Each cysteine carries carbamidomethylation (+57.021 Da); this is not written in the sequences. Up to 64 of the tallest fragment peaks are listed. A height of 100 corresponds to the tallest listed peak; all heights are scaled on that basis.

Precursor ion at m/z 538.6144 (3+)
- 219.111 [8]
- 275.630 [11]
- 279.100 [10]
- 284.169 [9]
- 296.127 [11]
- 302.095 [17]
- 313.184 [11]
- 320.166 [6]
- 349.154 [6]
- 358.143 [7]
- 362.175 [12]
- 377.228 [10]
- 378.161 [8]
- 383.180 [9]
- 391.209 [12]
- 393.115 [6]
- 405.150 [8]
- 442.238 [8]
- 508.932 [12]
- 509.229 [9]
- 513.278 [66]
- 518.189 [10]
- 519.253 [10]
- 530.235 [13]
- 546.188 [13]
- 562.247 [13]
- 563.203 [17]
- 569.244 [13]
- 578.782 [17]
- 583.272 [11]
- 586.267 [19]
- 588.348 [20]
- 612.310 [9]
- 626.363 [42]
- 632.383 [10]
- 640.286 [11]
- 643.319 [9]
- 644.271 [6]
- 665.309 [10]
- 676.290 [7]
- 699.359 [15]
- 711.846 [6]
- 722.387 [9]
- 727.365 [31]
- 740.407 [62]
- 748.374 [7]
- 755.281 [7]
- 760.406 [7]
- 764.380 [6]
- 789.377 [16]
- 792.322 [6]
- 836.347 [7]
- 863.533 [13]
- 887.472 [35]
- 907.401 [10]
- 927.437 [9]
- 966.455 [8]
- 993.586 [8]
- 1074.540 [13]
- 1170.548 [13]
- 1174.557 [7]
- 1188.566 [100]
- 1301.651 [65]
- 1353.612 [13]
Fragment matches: 284.169: y2 | 442.238: y4 | 513.278: y5 | 626.363: y6 | 740.407: y7 | 887.472: y8 | 1188.566: y11 | 1301.651: y12 | 313.184: b3 | 727.365: b7 | 722.387: y7-H2O | 1170.548: y11-H2O | 586.267: y11-NH3^2 | 699.359: y13-NH3^2 | 219.111: internal AF
Match: AQIIN(deam)DAFNLASAHK
Posterior probability: 95%
PTMs: deamidation on N5; Molecular formula: C71H112N20O23; Theoretical neutral mass: 1612.8209 Da; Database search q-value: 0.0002; Source protein: Aminopeptidase N (ANPEP, P15144); Taxon: Homo sapiens; Residues the ladder does not order: A1-I3, N5-A7, S12-A13, H14-K15

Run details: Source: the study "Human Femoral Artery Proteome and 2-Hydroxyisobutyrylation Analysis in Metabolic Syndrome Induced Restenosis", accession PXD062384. Sample from Homo sapiens. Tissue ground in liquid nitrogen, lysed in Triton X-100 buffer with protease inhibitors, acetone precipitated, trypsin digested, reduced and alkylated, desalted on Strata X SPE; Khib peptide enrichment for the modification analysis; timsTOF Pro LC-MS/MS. The sample was digested using trypsin. Instrument | timsTOF Pro. The software merged each recognised isotope cluster into one peak at charge 1.